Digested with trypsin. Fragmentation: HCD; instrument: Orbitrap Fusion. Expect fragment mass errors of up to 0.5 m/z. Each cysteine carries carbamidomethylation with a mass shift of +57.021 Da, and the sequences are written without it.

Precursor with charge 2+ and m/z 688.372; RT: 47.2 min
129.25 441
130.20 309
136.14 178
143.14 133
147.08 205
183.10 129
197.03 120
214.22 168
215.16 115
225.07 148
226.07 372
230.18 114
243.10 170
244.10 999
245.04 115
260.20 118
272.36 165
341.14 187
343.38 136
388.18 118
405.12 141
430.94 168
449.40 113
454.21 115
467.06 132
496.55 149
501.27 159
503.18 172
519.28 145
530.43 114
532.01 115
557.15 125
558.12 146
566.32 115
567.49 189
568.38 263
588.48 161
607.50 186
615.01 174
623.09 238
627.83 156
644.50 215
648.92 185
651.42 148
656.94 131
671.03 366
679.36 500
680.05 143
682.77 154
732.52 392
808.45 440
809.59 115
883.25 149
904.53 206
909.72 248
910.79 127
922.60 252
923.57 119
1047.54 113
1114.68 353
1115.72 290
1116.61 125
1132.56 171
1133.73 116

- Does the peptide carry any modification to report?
  No, none to report.

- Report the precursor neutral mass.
  1374.729 Da, found by subtracting 1.00728 from the m/z and multiplying the difference by 2.

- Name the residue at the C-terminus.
  It is lysine (K).

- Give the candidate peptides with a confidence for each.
  LESHTPAWPIPK (high, 99%)

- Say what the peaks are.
  147.08 [y1], 244.10 [y2], 454.21 [y4], 808.45 [y7], 567.49 [y10++], 243.10 [b2], 568.38 [b5], 1132.56 [b10], 226.07 [y2-H2O], 225.07 [b2-H2O], 679.36 [prec-H2O++], 809.59 [y7 iso1]